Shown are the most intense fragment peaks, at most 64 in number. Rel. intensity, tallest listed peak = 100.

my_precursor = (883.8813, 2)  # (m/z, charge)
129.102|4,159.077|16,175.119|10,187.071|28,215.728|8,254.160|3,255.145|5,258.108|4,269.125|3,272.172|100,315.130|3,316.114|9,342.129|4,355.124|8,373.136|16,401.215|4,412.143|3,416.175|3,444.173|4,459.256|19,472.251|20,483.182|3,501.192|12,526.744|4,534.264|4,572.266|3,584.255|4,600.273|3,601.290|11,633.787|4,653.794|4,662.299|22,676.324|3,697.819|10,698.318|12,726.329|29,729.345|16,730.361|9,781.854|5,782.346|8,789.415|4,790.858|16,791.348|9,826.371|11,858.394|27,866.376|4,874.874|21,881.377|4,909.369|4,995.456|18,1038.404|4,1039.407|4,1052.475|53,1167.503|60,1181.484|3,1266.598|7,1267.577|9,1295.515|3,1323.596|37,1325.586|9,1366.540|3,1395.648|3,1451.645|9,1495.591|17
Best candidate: DAEGAGVDGHEQEAEPR
Assignment confidence: 0.99
Modifications: none
Molecular formula: C70H107N23O31
Theoretical neutral mass: 1765.7503 Da
Mass error: -1.3 ppm
Intensity explained: 84%
Bonds covered: 16 of 16
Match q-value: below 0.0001
From protein: Inorganic pyrophosphatase (ppa, Q0RBH9)
Location: 168-184
Protein's organism: Frankia alni
Measured neutral mass: 1765.748 Da
Peak labels:
129.102|4 [?],159.077|16 [a2],175.119|10 [y1],187.071|28 [b2],215.728|8 [?],254.160|3 [y2-H2O],255.145|5 [y2-NH3],258.108|4 [int. EQ],269.125|3 [?],272.172|100 [y2],315.130|3 [int. EGAG],316.114|9 [b3],342.129|4 [?],355.124|8 [b4-H2O],373.136|16 [b4],401.215|4 [y3],412.143|3 [?],416.175|3 [a5],444.173|4 [b5],459.256|19 [?],472.251|20 [y4],483.182|3 [b6-H2O],501.192|12 [b6],526.744|4 [y9 2+],534.264|4 [?],572.266|3 [?],584.255|4 [y10 2+],600.273|3 [?],601.290|11 [y5],633.787|4 [y11 2+],653.794|4 [?],662.299|22 [y12 2+],676.324|3 [?],697.819|10 [y13 2+],698.318|12 [y13 2+ isotope],726.329|29 [y14 2+],729.345|16 [y6],730.361|9 [?],781.854|5 [?],782.346|8 [?],789.415|4 [?],790.858|16 [y15 2+],791.348|9 [?],826.371|11 [y16 2+],858.394|27 [y7],866.376|4 [?],874.874|21 [parent-H2O 2+],881.377|4 [a10],909.369|4 [b10],995.456|18 [y8],1038.404|4 [b11],1039.407|4 [b11 isotope],1052.475|53 [y9],1167.503|60 [y10],1181.484|3 [?],1266.598|7 [?],1267.577|9 [?],1295.515|3 [b13],1323.596|37 [y12],1325.586|9 [?],1366.540|3 [b14],1395.648|3 [?],1451.645|9 [y14],1495.591|17 [b15]

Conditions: Organism(s): Frankia alni ACN14a. Conditions of this sample: strain: ACN14a. Digestion: trypsin. Instrument for these spectra: Q Exactive.